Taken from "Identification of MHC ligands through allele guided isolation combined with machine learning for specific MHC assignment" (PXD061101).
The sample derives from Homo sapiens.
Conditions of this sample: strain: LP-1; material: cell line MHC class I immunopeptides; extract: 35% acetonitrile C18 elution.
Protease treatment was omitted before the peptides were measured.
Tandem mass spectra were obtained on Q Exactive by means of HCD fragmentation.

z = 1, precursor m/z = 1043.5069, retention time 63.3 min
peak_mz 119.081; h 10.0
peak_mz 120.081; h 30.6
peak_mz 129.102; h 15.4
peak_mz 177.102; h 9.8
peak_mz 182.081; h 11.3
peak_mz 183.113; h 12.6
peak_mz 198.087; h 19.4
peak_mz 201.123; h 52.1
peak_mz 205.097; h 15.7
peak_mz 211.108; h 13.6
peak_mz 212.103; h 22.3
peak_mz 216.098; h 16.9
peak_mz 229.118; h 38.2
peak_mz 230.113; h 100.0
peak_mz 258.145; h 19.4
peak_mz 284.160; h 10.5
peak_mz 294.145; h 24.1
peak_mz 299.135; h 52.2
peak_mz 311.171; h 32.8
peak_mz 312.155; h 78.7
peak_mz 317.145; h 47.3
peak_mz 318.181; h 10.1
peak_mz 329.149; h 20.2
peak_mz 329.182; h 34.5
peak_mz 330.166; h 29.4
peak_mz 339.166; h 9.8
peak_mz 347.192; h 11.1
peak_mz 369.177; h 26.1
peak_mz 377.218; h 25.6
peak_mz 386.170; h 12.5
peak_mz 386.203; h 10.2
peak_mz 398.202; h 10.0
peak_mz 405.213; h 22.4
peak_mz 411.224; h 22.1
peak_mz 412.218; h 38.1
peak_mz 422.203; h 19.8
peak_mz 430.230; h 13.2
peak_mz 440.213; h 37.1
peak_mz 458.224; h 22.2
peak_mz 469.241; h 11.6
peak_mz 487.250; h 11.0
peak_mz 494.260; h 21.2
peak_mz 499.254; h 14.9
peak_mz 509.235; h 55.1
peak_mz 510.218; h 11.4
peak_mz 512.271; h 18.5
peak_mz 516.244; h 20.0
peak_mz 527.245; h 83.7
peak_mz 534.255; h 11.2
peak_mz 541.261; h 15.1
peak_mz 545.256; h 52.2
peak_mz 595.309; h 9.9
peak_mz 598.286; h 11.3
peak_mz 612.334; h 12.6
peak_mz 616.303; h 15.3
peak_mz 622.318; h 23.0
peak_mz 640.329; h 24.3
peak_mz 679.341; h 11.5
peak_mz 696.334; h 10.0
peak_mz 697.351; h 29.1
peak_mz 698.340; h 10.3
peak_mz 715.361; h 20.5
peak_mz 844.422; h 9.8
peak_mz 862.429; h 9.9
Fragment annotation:
120.081,immonium F
182.081,y1
201.123,a2
229.118,b2
258.145,int. SLG
299.135,int. TQS-H2O
311.171,int. VTQ-H2O
317.145,int. TQS
318.181,int. LGF
329.149,y2
329.182,int. VTQ
330.166,b3
386.170,y3
386.203,int. QSLG
405.213,int. SLGF
430.230,a4
440.213,b4-H2O
458.224,b4
499.254,y4
527.245,b5-H2O
545.256,b5
640.329,b6-H2O
696.334,y6-H2O
697.351,b7-H2O
698.340,b7-NH3
715.361,b7
844.422,b8-H2O
862.429,b8
Best candidate: EVTQSLGFY (0.99)
Modifications: none | Precursor error: +2.4 ppm | Share of listed intensity explained: 50% | Precursor neutral mass: 1042.500 Da | Order not fixed by the main ion series: E1-V2